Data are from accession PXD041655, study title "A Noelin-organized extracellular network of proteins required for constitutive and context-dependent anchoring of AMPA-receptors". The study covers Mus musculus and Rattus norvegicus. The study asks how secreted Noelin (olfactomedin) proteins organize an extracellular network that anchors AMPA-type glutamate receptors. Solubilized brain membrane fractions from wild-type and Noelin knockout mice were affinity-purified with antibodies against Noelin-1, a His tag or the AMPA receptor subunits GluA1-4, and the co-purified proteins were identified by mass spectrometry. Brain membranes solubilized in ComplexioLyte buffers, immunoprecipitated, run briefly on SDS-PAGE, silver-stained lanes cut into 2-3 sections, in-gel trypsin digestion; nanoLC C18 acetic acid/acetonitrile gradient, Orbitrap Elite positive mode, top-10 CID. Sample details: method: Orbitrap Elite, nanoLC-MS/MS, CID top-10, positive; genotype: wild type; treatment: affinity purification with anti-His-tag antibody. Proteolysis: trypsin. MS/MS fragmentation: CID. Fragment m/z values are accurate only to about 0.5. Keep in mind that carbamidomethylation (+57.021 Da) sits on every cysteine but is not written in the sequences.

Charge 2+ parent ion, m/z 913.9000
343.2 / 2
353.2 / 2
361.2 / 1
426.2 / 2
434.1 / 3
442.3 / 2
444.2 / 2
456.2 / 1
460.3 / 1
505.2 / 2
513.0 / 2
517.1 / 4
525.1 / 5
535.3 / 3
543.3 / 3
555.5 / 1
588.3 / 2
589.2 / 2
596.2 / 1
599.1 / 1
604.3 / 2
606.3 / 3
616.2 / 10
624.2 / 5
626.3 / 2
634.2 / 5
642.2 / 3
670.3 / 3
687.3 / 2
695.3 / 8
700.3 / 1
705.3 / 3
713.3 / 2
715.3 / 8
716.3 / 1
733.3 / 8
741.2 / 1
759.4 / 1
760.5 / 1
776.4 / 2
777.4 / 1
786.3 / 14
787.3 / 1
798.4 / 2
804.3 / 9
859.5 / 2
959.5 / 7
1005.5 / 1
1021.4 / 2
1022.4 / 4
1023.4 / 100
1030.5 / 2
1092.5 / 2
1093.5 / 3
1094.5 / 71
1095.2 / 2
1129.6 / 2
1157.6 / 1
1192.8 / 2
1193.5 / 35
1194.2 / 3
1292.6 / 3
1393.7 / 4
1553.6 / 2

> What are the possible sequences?
CICTVVAPQQTM(ox)CSR
ID confidence: 0.99
Lower-ranked matches: nothing close

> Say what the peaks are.
y5 (670.3); y6 (798.4); y8 (1023.4); y9 (1094.5); y10 (1193.5); y11 (1292.6); y12 (1393.7); y13 (1553.6); b3 (434.1); b4 (535.3); b5 (634.2); b6 (733.3); b7 (804.3); b10 (1157.6); b4-H2O (517.1); b5-H2O (616.2); b6-H2O (715.3); b7-H2O (786.3); a5 (606.3); a6 (705.3); a7 (776.4); b6-H2O iso1 (716.3); b7-H2O iso1 (787.3)

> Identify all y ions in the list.
y5, y6, y8, y9, y10, y11, y12 and y13.

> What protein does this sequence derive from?
Noelin (Olfm1, O88998, Mus musculus), residues 73 to 87; it is shared, with other genes numbering 1.